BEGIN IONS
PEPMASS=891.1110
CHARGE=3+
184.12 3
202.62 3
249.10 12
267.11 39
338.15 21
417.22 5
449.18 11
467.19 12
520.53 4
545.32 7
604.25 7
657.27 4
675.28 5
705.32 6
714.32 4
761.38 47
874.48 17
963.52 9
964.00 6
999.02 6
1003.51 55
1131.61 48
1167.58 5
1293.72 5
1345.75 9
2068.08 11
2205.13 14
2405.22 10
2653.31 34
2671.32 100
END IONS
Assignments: 417.22 [y3] | 545.32 [y4] | 761.38 [y6] | 874.48 [y7] | 1003.51 [y8] | 1131.61 [y9] | 1345.75 [y11] | 963.52 [y17^2] | 999.02 [y18^2] | 2068.08 [y19] | 2205.13 [y20] | 1167.58 [y21^2] | 2405.22 [y22] | 267.11 [b2] | 338.15 [b3] | 467.19 [b4] | 604.25 [b5] | 675.28 [b6] | 714.32 [b14^2] | 249.10 [b2-H2O] | 449.18 [b4-H2O] | 657.27 [b6-H2O] | 705.32 [b14-H2O^2] | 2671.32 [precursor]
ID: EHAEHAAGHLSADTIKEISEKNQR
Estimated confidence: 99%
Competing matches: none
Mass error: +0.1 ppm | Explained intensity: 90% | Bond coverage: 14 of 23 | Source protein: Uncharacterized protein (NVIE_014250, A0A060HK41) | Residues the ladder does not order: E1-H2, G8-D13, S19-E20, N22-R24

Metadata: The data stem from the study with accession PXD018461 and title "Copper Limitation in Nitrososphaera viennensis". The material is from Nitrososphaera viennensis EN76. The sample: strain: EN76; material: cells; treatment: copper limitation (TETA chelator); time: 13 days; extract: TRIzol protein extract. For digestion, trypsin was used. Instrument = Q Exactive Plus. These are deconvoluted peaks, so an ion of higher charge, the precursor included, can appear at its 1+ m/z.